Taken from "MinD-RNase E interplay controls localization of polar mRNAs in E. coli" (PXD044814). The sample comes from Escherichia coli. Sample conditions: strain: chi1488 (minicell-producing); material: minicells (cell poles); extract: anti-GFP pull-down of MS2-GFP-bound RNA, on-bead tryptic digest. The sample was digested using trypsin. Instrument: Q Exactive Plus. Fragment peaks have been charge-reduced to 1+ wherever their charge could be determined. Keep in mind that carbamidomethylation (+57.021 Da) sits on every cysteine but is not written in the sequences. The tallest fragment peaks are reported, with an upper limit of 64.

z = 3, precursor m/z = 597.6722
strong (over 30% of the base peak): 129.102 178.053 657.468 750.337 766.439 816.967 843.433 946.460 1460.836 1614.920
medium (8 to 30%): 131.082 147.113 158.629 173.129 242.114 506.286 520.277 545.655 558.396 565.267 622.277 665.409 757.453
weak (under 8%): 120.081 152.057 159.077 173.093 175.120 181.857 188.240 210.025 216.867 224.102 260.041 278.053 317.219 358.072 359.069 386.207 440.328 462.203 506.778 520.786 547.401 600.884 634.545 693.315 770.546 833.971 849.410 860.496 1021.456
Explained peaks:
ion	m/z
y1 +K	147.11
y3 +VA	317.22
y5 +LK	558.40
y6 +V	657.47
y7 +I	770.55
y11²⁺	600.88
y12²⁺ +E	665.41
y13 +M	1460.84
y14²⁺ +A	766.44
y15²⁺ +T	816.97
y16²⁺ +S	860.50
b2 +AS	159.08
b5 +TAM	462.20
b10	1021.46
y1-H2O	129.10
y14-H2O²⁺	757.45
y15-H2O	1614.92
b3-H2O	242.11
a2	131.08
First choice: ASTAMEKSNTIVLKVAK
Certainty: 99%
Mods: none
Elemental formula: C77H139N21O25S
Calculated mass: 1789.9972 Da
Protein's organism: Escherichia coli